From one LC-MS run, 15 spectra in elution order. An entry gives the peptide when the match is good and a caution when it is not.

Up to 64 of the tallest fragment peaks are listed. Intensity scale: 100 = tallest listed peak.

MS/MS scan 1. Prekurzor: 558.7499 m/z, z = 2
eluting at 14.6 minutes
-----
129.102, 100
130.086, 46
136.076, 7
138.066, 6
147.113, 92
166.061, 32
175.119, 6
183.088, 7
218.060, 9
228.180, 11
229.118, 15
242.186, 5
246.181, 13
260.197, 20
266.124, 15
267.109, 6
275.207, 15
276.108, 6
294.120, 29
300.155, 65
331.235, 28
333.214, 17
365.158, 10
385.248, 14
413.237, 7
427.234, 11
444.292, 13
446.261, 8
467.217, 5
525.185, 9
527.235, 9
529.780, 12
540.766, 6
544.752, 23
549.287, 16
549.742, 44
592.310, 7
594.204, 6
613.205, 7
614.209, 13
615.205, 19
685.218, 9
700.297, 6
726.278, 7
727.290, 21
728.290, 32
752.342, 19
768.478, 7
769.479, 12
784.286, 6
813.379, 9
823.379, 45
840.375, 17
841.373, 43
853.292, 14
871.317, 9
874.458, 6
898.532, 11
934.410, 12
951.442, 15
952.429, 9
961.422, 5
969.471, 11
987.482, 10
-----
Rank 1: (+27.99)-HQAC(+57.02)C(+57.02)VSVK, probability 90%
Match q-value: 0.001
Taxon: Equus caballus
Precursor neutral mass: 1115.485 Da
Interpreted peaks: y(1)-H2O at 129.102, y(1) at 147.113, y(1)-NH3 at 130.086, y(7) at 823.379, parent-H2O++ at 549.742, b(1) at 166.061, b(2) at 294.120, y(6) at 752.342, y(3) at 333.214, a(2) at 266.124, y(8) at 951.442, y(2) at 246.181, y(8)-NH3 at 934.410, b(3) at 365.158, b(4) at 525.185, b(5) at 685.218, b(7) at 871.317, y(5) at 592.310, b(6) at 784.286, b(2)-H2O at 276.108, a(1) at 138.066, y(8)-H2O++ at 467.217

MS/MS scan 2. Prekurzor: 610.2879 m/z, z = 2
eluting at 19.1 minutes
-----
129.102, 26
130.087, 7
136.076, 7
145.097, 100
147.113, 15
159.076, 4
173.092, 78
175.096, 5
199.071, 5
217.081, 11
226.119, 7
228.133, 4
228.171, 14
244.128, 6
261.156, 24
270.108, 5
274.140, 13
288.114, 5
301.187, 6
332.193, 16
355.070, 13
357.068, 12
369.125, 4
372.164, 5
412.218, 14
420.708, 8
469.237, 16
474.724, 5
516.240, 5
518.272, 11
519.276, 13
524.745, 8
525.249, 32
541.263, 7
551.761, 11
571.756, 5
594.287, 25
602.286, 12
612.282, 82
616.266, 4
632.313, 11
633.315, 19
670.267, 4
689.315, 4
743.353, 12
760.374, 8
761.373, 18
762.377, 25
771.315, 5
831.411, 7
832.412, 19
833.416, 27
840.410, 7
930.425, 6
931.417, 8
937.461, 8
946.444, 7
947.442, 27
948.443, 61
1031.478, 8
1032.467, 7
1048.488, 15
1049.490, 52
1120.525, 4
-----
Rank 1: TATN(+0.98)AQNWANK, probability 99%
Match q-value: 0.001
Precursor neutral mass: 1218.561 Da
Interpreted peaks: a(2) at 145.097, b(2) at 173.092, y(1)-H2O at 129.102, y(2) at 261.156, y(3) at 332.193, y(1) at 147.113, b(3) at 274.140, y(6)-NH3 at 743.353, y(4) at 518.272, y(5) at 632.313, y(6) at 760.374, y(7) at 831.411, y(8) at 946.444, y(1)-NH3 at 130.087, y(2)-NH3 at 244.128, int NWA at 372.164

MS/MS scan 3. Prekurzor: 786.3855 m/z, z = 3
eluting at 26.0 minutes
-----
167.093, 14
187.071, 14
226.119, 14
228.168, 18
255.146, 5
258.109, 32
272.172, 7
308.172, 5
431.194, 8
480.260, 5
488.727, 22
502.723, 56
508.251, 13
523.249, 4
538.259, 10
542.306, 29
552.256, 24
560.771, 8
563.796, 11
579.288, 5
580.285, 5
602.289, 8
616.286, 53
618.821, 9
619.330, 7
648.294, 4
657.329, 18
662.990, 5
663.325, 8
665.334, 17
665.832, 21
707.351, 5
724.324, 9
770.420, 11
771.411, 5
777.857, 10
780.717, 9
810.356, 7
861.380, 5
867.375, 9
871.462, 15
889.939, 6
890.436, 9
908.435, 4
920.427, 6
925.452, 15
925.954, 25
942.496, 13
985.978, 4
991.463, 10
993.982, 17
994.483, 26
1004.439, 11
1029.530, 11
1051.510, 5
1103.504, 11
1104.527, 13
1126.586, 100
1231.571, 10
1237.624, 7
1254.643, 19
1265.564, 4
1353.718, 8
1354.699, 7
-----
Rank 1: DAALHAAC(+57.02)H(+57.02)VQPSATLDAAQPR, probability 65%
Precursor neutral mass: 2356.135 Da
Interpreted peaks: y(11) at 1126.586, b(9)++ at 502.723, b(11)++ at 616.286, b(3) at 258.109, y(5) at 542.306, y(18)++ isotope at 994.483, y(17)++ isotope at 925.954, b(10)++ at 552.256, y(12) at 1254.643, y(6) at 657.329, y(18)++ at 993.982, y(8) at 871.462, y(17)++ at 925.452, b(2) at 187.071, int QP at 226.119, y(9) at 942.496, b(5) at 508.251, y(10) at 1029.530, b(9) at 1004.439, b(10) at 1103.504, y(11)++ at 563.796, y(7) at 770.420, b(11) at 1231.571, y(16)++ isotope at 890.436, y(12)-H2O++ at 618.821, parent-NH3+++ at 780.717, y(13) at 1353.718, y(12)-NH3 at 1237.624, y(2) at 272.172, b(8) at 810.356, y(16)++ at 889.939, b(6) at 579.288, a(5) at 480.260, y(2)-NH3 at 255.146, b(17)++ at 908.435

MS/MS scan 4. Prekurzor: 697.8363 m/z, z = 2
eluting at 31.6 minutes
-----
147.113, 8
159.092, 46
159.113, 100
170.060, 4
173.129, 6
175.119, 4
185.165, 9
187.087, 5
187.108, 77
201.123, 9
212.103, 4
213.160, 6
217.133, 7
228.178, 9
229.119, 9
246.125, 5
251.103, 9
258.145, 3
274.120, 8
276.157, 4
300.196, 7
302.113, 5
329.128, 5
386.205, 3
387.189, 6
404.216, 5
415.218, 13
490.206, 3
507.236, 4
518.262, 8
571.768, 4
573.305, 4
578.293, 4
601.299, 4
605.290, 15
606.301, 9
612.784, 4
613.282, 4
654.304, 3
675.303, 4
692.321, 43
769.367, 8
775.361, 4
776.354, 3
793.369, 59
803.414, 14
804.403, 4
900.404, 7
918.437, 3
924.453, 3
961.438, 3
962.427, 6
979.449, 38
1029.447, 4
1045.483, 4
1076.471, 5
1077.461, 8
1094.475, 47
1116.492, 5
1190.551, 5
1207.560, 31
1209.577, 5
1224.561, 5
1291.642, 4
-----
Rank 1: SVLDWTSSNQEK at M+1, probability 99%
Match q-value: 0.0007
Taxon: Equus caballus
Precursor neutral mass: 1393.658 Da (M+1 peak)
Interpreted peaks: a(2) at 159.113, b(2) at 187.108, y(7) at 793.369, y(9) at 1094.475, imm W at 159.092, y(6) at 692.321, y(8) at 979.449, y(10) at 1207.560, y(5) at 605.290, b(4) at 415.218, int LD-CO at 201.123, int LD at 229.119, int VL-CO at 185.165, y(1) at 147.113, y(4) at 518.262, int DW-CO at 274.120, y(3)-NH3 at 387.189, y(8)-NH3 at 962.427, int VL at 213.160, y(3) at 404.216, y(9)-H2O at 1076.471, int DW at 302.113, b(5) at 601.299, y(2) at 276.157, a(5) at 573.305, y(7)-H2O at 775.361, y(2)-H2O at 258.145, y(3)-H2O at 386.205, y(8)-H2O at 961.438

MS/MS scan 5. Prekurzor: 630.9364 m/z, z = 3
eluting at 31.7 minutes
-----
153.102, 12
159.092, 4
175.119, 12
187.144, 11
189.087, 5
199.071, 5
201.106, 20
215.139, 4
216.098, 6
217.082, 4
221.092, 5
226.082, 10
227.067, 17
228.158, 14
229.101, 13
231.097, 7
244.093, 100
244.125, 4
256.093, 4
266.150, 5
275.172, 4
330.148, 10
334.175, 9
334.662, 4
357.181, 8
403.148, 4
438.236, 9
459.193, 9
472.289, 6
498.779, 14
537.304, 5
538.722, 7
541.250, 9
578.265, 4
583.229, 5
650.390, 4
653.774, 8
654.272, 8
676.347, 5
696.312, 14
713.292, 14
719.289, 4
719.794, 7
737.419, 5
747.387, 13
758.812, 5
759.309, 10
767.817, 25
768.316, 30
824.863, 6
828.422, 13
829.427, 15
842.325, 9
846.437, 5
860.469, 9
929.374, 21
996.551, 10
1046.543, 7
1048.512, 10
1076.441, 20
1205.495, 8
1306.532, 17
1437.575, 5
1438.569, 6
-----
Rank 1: DQLPMTEFSEGDNHDR, probability 99%
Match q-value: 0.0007
Taxon: Equus caballus
Precursor neutral mass: 1889.787 Da
Interpreted peaks: b(2) at 244.093, y(13)++ isotope at 768.316, y(13)++ at 767.817, y(8) at 929.374, int PM-CO at 201.106, y(9) at 1076.441, y(11) at 1306.532, b(2)-NH3 at 227.067, y(6) at 713.292, int PM at 229.101, y(1) at 175.119, y(13)-NH3++ at 759.309, int PMT at 330.148, b(2)-H2O at 226.082, int PMTE at 459.193, y(4) at 541.250, y(11)++ isotope at 654.272, y(10) at 1205.495, y(11)++ at 653.774, b(3) at 357.181, int TE at 231.097, y(12)++ isotope at 719.794, y(9)++ at 538.722, a(2) at 216.098, y(12) isotope at 1438.569, int SE-CO at 189.087, y(12) at 1437.575, y(13)-H2O++ at 758.812, int SE-H2O at 199.071, y(12)++ at 719.289, int SE at 217.082

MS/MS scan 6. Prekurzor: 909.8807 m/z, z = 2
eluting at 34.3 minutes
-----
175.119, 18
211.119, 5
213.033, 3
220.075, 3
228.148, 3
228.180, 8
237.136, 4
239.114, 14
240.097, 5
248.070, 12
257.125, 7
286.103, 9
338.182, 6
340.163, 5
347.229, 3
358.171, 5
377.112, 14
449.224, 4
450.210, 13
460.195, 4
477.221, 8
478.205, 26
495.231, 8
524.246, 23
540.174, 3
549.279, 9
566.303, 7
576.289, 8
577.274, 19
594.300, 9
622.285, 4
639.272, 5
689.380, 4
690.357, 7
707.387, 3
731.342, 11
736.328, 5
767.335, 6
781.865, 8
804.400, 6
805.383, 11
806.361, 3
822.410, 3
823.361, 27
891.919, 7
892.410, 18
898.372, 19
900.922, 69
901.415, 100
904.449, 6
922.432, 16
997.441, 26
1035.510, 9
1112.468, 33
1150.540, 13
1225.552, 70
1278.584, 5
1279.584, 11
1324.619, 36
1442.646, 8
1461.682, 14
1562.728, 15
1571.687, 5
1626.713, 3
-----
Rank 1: SC(+57.02)EYEDLVSNC(+57.02)DSLK, probability 99%
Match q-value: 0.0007
Taxon: Equus caballus
Precursor neutral mass: 1817.747 Da
Interpreted peaks: y(7) at 823.361, y(8) at 922.432, b(3) at 377.112, y(10) at 1150.540, b(2) at 248.070, y(11) at 1279.584, y(9) at 1035.510, y(12) at 1442.646, y(6) at 736.328, y(13) at 1571.687, y(5) at 622.285, y(3) at 347.229, a(2) at 220.075, b(4) at 540.174

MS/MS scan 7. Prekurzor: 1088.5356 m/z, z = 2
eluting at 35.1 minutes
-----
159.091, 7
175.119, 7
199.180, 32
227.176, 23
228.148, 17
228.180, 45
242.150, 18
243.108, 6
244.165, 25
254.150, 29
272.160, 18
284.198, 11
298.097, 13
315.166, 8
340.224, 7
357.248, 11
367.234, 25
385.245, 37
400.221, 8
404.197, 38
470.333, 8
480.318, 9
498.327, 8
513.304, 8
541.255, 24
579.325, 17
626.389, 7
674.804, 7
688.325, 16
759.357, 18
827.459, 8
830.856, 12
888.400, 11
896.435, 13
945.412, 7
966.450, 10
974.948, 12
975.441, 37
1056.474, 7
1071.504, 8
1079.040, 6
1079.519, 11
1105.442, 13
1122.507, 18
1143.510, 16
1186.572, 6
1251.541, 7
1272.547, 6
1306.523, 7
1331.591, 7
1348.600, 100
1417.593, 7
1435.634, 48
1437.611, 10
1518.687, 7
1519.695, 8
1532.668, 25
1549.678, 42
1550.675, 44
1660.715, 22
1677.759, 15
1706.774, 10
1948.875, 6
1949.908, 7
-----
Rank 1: IIGTLQNSPEFSEAFHC(+57.02)PK at M+1, probability 99%
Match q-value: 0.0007
Taxon: Equus caballus
Precursor neutral mass: 2175.057 Da (M+1 peak)
Interpreted peaks: y(11) at 1348.600, y(12) at 1435.634, y(13) isotope at 1550.675, y(13) at 1549.678, y(3) at 404.197, y(8) at 975.441, b(4) at 385.245, a(2) at 199.180, int IGT-H2O at 254.150, y(13)-NH3 at 1532.668, y(2) at 244.165, b(4)-H2O at 367.234, y(4) at 541.255, b(2) at 227.176, y(14)-NH3 at 1660.715, y(9) at 1122.507, y(6) at 759.357, int LQ at 242.150, int IGT at 272.160, y(5) at 688.325, int HC(+57.02) at 298.097, y(14)-NH3++ at 830.856, y(17)++ at 974.948, y(7) at 888.400, parent-NH3++ at 1079.519, b(3) at 284.198, a(4) at 357.248, b(17)++ at 966.450, b(5)-H2O at 480.318, b(8) at 827.459, a(5) at 470.333, int GTLQ at 400.221, b(5) at 498.327, y(11)++ at 674.804, y(10) at 1251.541, y(11)-NH3 at 1331.591, b(6) at 626.389, int QN at 243.108, parent-H2O++ at 1079.040, y(17) at 1948.875

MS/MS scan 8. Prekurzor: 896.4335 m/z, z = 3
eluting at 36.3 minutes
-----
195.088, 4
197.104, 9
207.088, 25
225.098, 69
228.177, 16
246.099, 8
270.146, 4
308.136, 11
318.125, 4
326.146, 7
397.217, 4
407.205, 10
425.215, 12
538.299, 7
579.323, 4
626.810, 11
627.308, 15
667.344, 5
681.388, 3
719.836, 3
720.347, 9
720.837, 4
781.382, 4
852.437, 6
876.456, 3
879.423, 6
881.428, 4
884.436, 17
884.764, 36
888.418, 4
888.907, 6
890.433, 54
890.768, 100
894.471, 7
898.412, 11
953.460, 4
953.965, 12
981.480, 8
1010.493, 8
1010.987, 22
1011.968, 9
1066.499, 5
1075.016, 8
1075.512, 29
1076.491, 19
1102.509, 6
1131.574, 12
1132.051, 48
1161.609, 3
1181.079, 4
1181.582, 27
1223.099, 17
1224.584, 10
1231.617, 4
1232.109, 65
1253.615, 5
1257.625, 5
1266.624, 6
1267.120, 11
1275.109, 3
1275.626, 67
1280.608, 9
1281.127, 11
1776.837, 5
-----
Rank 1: HSTVLENLPQ(+0.98)EADRDEYQLLC(+57.02)R, probability 85%
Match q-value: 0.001
Precursor neutral mass: 2686.279 Da
Interpreted peaks: parent-NH3+++ at 890.768, b(2) at 225.098, y(21)++ at 1275.626, y(20)++ at 1232.109, parent-H2O+++ at 890.433, y(18)++ at 1132.051, y(17)++ at 1075.512, y(19)++ at 1181.582, b(2)-H2O at 207.088, y(16)++ at 1010.987, y(20)-H2O++ at 1223.099, y(9)++ isotope at 627.308, y(15)++ at 953.965, b(4) at 425.215, y(21)-NH3++ at 1267.120, y(9)++ at 626.810, b(3)-H2O at 308.136, b(4)-H2O at 407.205, a(2) at 197.104, y(7) at 981.480, b(5) at 538.299, b(3) at 326.146, b(8) at 894.471, y(14)-NH3++ at 888.907, y(6) at 852.437, y(21)-H2O++ at 1266.624, y(17)-H2O++ at 1066.499, b(6) at 667.344, a(4) at 397.217, y(2)-NH3 at 318.125, b(11)-H2O at 1231.617, b(7) at 781.382, y(14)-H2O++ at 888.418, y(11)++ at 719.836, b(8)-H2O at 876.456

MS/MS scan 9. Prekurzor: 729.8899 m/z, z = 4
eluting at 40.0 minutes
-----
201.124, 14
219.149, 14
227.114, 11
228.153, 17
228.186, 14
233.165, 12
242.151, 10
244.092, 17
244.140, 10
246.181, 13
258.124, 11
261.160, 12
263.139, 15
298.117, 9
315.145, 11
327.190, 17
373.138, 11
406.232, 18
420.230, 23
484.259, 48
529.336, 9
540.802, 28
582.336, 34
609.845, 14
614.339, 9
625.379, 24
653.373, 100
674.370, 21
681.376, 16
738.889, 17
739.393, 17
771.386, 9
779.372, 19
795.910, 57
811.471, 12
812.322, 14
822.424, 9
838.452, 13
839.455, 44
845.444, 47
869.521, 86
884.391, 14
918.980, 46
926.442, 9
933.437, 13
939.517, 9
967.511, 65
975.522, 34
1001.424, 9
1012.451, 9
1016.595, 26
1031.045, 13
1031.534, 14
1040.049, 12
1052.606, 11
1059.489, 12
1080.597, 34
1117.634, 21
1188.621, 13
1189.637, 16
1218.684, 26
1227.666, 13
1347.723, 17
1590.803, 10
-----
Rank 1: SRPLQAWQLFVNEETTFPSRPSVVK, probability 75%
Precursor neutral mass: 2915.530 Da
Interpreted peaks: b(6) at 653.373, y(8) at 869.521, b(8) at 967.511, y(14)++ at 795.910, b(8)++ at 484.259, y(15)++ at 845.444, y(16)++ at 918.980, b(7) at 839.455, b(5) at 582.336, y(17)++ at 975.522, b(9) at 1080.597, b(9)++ at 540.802, y(11) at 1218.684, y(9) at 1016.595, a(6) at 625.379, b(7)++ at 420.230, y(10) at 1117.634, y(12)++ at 674.370, y(12) at 1347.723, b(6)++ at 327.190, int NE at 244.092, y(13)++ isotope at 739.393, y(13)++ at 738.889, y(11)++ at 609.845, y(18)-NH3++ at 1031.045, y(2) at 246.181, b(10) at 1227.666, int LF at 261.160, int LF-CO at 233.165, int NEE at 373.138, b(2)-NH3 at 227.114, int WQ at 315.145, a(9) at 1052.606, int AW at 258.124, y(14) at 1590.803, b(2) at 244.140, int LQ at 242.151, b(7)-NH3 at 822.424, b(10)++ at 614.339, a(8) at 939.517, y(5) at 529.336

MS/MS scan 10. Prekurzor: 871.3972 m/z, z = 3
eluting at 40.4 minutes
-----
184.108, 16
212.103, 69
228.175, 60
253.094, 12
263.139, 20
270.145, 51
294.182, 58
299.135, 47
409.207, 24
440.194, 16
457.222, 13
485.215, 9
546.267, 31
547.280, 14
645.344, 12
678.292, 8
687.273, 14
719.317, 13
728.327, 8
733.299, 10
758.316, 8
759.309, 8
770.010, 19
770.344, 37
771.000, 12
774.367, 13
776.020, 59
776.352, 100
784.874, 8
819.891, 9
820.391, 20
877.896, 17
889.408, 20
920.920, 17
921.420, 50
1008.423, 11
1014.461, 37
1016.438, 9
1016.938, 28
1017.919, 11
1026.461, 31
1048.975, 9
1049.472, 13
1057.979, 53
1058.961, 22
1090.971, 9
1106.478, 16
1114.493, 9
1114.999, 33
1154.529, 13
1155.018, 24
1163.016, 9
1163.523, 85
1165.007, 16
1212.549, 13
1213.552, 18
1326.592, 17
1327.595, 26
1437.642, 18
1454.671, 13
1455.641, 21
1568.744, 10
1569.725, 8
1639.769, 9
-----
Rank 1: SSIPNSWSDAIQNWHDEVHDFK, probability 99%
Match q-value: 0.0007
Precursor neutral mass: 2611.170 Da
Interpreted peaks: y(2) at 294.182, b(3)-H2O at 270.145, int PNS at 299.135, y(8) at 1026.461, y(4) at 546.267, y(10) isotope at 1327.595, y(3) at 409.207, y(7) at 889.408, y(11)-NH3 at 1437.642, y(9) isotope at 1213.552, y(15)++ at 920.920, y(10) at 1326.592, int PNSWSD at 687.273, y(11)-NH3++ at 719.317, y(17)-NH3++ isotope at 1049.472, y(9) at 1212.549, y(19)-NH3++ at 1154.529, y(6) at 774.367, y(11) at 1454.671, y(5) at 645.344, b(14)-H2O at 1568.744, int PNSW at 485.215, y(13)++ at 819.891, y(18)++ at 1114.493, y(19)++ at 1163.016, y(17)-NH3++ at 1048.975, b(14)-NH3 at 1569.725

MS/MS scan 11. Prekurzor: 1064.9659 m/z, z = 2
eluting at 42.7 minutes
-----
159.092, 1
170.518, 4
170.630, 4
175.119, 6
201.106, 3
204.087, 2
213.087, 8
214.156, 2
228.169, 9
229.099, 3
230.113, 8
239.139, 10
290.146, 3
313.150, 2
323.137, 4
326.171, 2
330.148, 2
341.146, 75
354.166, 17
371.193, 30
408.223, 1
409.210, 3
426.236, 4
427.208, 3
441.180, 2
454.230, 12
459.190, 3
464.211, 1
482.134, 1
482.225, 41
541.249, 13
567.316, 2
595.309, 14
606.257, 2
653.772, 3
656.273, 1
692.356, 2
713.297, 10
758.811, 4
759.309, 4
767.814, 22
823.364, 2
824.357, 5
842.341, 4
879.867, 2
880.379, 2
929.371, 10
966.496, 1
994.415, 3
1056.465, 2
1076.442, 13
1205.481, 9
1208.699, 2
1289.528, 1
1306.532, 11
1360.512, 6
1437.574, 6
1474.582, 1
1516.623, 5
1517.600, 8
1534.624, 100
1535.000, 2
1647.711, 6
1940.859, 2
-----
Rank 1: (+27.99)-LPDQLPMTEFSEGDNHDR, probability 90%
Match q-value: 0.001
Taxon: Equus caballus
Precursor neutral mass: 2127.917 Da
Interpreted peaks: y(13) at 1534.624, int PDQ at 341.146, b(4) at 482.225, y(13)++ at 767.814, b(3) at 354.166, b(5) at 595.309, y(4) at 541.249, y(9) at 1076.442, a(4) at 454.230, y(11) at 1306.532, b(2) at 239.139, y(6) at 713.297, y(8) at 929.371, y(10) at 1205.481, int PD at 213.087, y(13)-NH3 at 1517.600, y(12) at 1437.574, y(14) at 1647.711, y(1) at 175.119, y(13)-H2O at 1516.623, y(14)++ at 824.357, y(13)-NH3++ at 759.309, y(13)-H2O++ at 758.811, y(7) at 842.341, int PMTE at 459.190, y(17)++ at 994.415, int PM at 229.099, y(11)++ at 653.772, int PM-CO at 201.106, y(2) at 290.146, y(3) at 427.208, int PMT at 330.148, int PMTEF at 606.257, a(3) at 326.171, b(6) at 692.356, y(15)-NH3++ at 879.867, a(5) at 567.316, b(4)-H2O at 464.211, y(5) at 656.273

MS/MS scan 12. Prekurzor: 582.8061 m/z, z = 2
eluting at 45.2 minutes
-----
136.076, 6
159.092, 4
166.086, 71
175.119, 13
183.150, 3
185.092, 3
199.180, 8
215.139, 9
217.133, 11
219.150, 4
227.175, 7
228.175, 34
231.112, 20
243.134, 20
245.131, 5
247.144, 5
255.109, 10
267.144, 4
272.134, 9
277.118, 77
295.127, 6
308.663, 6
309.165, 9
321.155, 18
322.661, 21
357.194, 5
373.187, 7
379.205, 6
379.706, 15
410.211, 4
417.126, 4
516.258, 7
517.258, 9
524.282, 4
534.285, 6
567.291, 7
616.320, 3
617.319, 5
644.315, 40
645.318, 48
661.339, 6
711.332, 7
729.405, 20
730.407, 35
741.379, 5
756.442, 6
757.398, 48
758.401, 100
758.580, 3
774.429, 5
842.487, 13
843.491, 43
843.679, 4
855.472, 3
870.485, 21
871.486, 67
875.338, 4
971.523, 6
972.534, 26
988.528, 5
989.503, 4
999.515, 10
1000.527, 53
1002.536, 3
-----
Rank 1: DRPFQLLEF, probability 99%
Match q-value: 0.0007
Precursor neutral mass: 1163.598 Da
Interpreted peaks: y(2)-H2O at 277.118, y(1) at 166.086, b(6) at 757.398, b(5) at 644.315, b(5)++ at 322.661, b(7) at 870.485, a(6) at 729.405, a(7) at 842.487, b(8) at 999.515, b(2)-NH3 at 255.109, b(2) at 272.134, int PFQ at 373.187, b(4) at 516.258, y(2) at 295.127, b(6)++ at 379.205, a(5) at 616.320

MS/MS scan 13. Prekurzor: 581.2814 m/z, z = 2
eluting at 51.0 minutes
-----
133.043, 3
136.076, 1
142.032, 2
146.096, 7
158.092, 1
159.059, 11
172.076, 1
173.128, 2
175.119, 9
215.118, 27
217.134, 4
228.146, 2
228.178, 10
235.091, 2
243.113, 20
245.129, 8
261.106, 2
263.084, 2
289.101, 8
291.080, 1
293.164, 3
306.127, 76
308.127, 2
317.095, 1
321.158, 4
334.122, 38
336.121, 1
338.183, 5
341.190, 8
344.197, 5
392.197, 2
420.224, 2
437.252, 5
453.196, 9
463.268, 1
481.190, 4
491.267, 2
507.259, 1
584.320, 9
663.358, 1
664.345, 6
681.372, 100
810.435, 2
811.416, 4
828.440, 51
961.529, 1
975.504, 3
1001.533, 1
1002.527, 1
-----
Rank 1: (+26.02)-C(+57.02)FFPFVYR, probability 85%
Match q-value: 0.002
Precursor neutral mass: 1160.548 Da
Interpreted peaks: y(5) at 681.372, a(2) at 306.127, y(6) at 828.440, b(2) at 334.122, a(1) at 159.059, y(1) at 175.119, y(4) at 584.320, a(3) at 453.196, int FP at 245.129, y(5)++ at 341.190, y(5)-NH3 at 664.345, y(2) at 338.183, int PFV at 344.197, y(3) at 437.252, y(2)-NH3 at 321.158, int FP-CO at 217.134, b(3) at 481.190, y(6)-NH3 at 811.416, y(7) at 975.504, imm C(cam) at 133.043, y(3)-NH3 at 420.224, int FFP at 392.197, int FPFV at 491.267, imm Y at 136.076, int PFVY at 507.259, y(1)-NH3 at 158.092

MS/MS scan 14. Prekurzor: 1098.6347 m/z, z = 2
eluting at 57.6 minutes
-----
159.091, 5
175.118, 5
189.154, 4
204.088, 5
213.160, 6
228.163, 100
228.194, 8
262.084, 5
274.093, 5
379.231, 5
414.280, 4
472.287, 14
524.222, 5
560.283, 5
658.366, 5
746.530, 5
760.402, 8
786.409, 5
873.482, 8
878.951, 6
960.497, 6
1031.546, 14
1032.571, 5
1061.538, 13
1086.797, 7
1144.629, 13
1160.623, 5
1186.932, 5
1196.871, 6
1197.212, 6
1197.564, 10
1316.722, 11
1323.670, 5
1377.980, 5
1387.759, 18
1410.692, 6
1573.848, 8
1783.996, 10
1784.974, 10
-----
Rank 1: VLLSPLSVATALSALSLGAEQR, probability 99%
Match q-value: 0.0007
Precursor neutral mass: 2195.255 Da
Interpreted peaks: y(14) at 1387.759, y(10) at 1031.546, y(11) at 1144.629, y(13) at 1316.722, y(18) at 1783.996, y(16) at 1573.848, y(8) at 873.482, y(7) at 760.402, b(2) at 213.160, y(1) at 175.118, y(5) at 560.283

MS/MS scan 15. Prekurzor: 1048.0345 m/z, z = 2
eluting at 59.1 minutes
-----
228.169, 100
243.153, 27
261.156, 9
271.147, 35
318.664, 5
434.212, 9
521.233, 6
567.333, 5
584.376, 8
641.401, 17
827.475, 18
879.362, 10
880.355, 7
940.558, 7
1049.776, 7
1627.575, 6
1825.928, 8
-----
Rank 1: (+26.02)-MLYSNDEYLIWGPLINK, probability 85%
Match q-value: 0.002
Taxon: Equus caballus
Precursor neutral mass: 2094.054 Da
Interpreted peaks: b(2) at 271.147, a(2) at 243.153, y(7) at 827.475, y(6) at 641.401, b(7) at 879.362, y(2) at 261.156, b(3) at 434.212, y(5) at 584.376, y(8) at 940.558, b(4) at 521.233

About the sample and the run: The sample was taken from Equus caballus. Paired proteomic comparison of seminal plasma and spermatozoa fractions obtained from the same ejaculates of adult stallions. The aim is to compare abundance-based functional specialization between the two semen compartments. Sample conditions: material: seminal plasma. Peptides were produced with trypsin as the protease. Setup: Q Exactive HF, HCD.